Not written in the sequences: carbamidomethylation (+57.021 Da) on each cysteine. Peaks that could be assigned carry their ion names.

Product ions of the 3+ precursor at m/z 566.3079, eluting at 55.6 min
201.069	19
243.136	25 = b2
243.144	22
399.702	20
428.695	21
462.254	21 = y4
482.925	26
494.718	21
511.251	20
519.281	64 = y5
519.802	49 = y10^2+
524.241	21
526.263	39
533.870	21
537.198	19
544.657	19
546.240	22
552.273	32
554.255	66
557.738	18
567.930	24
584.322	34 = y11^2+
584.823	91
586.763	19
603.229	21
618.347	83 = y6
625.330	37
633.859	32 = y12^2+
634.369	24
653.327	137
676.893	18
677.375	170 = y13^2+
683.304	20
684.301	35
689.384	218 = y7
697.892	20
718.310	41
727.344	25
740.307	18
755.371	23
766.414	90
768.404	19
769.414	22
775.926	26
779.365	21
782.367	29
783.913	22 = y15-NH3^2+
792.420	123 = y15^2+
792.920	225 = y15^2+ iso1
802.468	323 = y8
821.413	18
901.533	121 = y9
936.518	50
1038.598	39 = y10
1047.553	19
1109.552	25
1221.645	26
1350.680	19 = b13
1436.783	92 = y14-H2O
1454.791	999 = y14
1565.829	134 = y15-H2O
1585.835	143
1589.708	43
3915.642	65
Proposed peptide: LETSVEHVLAVGDISK
Confidence in the match: 99%
Other candidates: none found
Modified residues: none; Molecular formula: C74H125N19O26; Monoisotopic mass: 1695.9043 Da; Cleavages seen: 13 of 15; Residues whose order the peaks leave open: I14-K16

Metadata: The origin of the sample is Adineta vaga. Sample conditions: material: whole animal soluble protein extract. The enzyme used for digestion was trypsin. The spectra were recorded on timsTOF Pro.